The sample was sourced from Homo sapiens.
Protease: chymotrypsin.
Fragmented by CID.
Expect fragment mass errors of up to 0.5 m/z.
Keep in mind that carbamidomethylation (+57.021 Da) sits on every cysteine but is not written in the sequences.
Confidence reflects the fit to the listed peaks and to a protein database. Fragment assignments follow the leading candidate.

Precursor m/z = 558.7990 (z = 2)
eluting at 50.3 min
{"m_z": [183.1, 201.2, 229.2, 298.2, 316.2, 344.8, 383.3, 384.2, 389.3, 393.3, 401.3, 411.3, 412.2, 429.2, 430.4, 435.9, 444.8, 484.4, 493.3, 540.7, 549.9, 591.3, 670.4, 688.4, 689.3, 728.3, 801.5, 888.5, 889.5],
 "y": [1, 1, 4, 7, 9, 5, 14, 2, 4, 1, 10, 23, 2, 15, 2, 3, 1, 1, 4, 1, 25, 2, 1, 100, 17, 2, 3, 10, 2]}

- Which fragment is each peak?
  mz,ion
389.3,y3 +TRL
591.3,y5 +SD
688.4,y6 +P
344.8,y6^2+
888.5,y8 +SL
229.2,b2 +LD
316.2,b3 +S
429.2,b4 +L
728.3,b7 +PSD
670.4,y6-H2O
435.9,y8-H2O^2+
298.2,b3-H2O
411.3,b4-H2O
201.2,a2
401.3,y7^2+ or a4
549.9,prec-H2O^2+
412.2,b4-H2O iso1
430.4,b4 iso1
689.3,y6 iso1
889.5,y8 iso1

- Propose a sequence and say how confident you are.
  LDSLPSDTRL
Probability: 99%

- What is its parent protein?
  Plasma protease C1 inhibitor (SERPING1, P05155), residues 278 to 287.

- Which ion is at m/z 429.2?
  m/z 429.2 = b4; the first 4 residues (LDSL), charge 1+.

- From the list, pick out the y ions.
  y3, y5, y6 and y8.

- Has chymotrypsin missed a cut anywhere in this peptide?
  1; cleavage was missed after L1.